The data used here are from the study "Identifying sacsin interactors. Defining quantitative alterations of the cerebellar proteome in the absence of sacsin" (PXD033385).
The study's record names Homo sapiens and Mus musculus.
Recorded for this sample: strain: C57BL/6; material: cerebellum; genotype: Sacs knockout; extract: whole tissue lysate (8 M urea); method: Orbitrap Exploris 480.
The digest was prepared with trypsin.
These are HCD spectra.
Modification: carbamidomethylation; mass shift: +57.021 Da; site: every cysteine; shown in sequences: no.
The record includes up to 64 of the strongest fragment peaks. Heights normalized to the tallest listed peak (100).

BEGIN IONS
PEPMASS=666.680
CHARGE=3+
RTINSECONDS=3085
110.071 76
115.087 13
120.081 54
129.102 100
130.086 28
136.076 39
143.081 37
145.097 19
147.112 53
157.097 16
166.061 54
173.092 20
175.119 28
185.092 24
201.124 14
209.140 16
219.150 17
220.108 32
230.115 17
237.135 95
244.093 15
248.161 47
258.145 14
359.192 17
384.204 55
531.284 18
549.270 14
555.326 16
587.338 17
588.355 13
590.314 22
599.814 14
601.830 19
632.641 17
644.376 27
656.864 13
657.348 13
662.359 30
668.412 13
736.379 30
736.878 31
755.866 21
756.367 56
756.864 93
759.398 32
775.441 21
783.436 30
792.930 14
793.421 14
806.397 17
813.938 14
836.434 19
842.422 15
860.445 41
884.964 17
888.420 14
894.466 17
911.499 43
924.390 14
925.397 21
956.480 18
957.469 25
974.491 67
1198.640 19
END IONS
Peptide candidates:
- AASPSICIANTHLLYNPR 99%
Mods: only the fixed ones | Matched intensity: 24% | Protein match: Protein angel homolog 2 (Angel2, Q8K1C0) | Position in protein: 299-316 | Observed mass: 1997.018 Da
Peak assignments: Imm-H = 110.071, a2+ = 115.087, Imm-Y = 136.076, b2+ = 143.081, y1+ = 175.119, b3+ = 230.115, y4+ = 549.270, y15+++ = 590.314, y10++ = 599.814, y5+ = 662.359, y12++ = 736.379, y12++ isotope = 736.878, y6+ = 775.441, y13++ = 792.930, y14++ = 836.434, y15++ = 884.964, y10+ = 1198.640